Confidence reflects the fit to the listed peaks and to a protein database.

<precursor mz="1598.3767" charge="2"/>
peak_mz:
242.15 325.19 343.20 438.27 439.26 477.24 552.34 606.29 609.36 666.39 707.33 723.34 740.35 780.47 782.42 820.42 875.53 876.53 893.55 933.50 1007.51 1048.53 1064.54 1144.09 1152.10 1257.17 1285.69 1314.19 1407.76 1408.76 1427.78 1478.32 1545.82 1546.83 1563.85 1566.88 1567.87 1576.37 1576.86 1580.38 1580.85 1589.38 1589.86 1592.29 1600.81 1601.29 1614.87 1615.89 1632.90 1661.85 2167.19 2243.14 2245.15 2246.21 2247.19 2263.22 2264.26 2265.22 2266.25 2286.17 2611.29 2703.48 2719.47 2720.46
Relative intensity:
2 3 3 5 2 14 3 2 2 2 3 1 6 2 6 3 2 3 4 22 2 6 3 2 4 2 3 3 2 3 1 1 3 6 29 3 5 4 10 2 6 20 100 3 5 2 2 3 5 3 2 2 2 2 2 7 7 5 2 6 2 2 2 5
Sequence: QLTLLGGPIPNTGAALDFVLRDILTESAGSR [probable, 90%]
Modified residues: none; Molecular formula: C141H235N39O45; Theoretical neutral mass: 3194.7299 Da; Error: +2.8 ppm; Bonds covered: 14 of 30
Fragment annotation: 1589.86 = precursor-NH3++, 1563.85 = y14, 933.50 = y9, 1589.38 = precursor-H2O++, 477.24 = y5, 2263.22 = b22, 2286.17 = y22-NH3, 1048.53 = y10, 1546.83 = y14-NH3, 1632.90 = b17, 438.27 = b4-H2O, 1152.10 = y22++, 893.55 = b9, 325.19 = b3-H2O, 820.42 = y8, 1285.69 = y25++, 707.33 = y7, 552.34 = b5-NH3, 343.20 = b3, 1615.89 = b17-NH3, 1314.19 = y26++, 1661.85 = y15-NH3, 1545.82 = y14-H2O, 876.53 = b9-NH3, 875.53 = b9-H2O, 242.15 = b2, 439.26 = b4-NH3, 609.36 = b6-NH3, 1257.17 = y24++, 2246.21 = b22-NH3, 606.29 = y6, 780.47 = b8

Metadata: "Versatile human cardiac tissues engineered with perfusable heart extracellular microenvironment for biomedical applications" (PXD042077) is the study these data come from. organism=Sus scrofa domesticus. Sample conditions: material: decellularized heart extracellular matrix hydrogel. Peptides were produced with trypsin as the protease. Instrument: Q Exactive HF; fragmentation: HCD.